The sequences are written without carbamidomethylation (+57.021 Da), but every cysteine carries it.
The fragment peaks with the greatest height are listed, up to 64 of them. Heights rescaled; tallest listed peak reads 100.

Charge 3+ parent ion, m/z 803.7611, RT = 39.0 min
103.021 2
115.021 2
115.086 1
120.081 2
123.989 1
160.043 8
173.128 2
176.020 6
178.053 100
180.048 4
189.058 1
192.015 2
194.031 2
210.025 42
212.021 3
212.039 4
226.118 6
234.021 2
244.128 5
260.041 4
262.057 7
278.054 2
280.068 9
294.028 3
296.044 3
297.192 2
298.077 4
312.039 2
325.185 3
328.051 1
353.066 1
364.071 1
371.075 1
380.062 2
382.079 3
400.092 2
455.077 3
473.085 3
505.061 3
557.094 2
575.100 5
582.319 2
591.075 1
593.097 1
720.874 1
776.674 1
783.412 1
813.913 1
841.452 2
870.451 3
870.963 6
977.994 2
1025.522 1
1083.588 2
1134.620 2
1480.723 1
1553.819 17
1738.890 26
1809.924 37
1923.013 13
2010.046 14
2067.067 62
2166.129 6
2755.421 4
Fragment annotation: 1553.819 (y13+), 1738.890 (y15+), 1809.924 (y16+), 1923.013 (y17+), 2010.046 (y18+), 2067.067 (y19+), 2166.129 (y20+), 244.128 (b3+), 1025.522 (y19-NH3++), 226.118 (b3-H2O+), 325.185 (b4-H2O+), 582.319 (b7-H2O+), 115.086 (a2+)
Best candidate: AATVGSLAGQPLQERAQAWGERL - 0.90
Modifications: none; Chemical formula: C104H169N33O33; Calculated mass: 2408.2561 Da; Precursor mass error: +2.2 ppm; Explained intensity: 41%; Cleavages seen: 7 of 22; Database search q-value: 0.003; Taxon: Homo sapiens; Measured neutral mass: 2408.261 Da; Order not shown by the fragments: A1-T3, G9-Q10, P11-L23

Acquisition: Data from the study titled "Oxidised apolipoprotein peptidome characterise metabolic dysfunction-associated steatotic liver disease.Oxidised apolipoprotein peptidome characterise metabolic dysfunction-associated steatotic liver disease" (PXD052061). This one is from Homo sapiens. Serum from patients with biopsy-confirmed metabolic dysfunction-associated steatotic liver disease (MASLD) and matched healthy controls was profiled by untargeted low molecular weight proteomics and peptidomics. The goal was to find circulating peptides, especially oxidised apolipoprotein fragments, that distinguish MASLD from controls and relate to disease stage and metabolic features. The peptides under study were measured in the absence of a protease digestion step. Analysis was carried out on Q Exactive.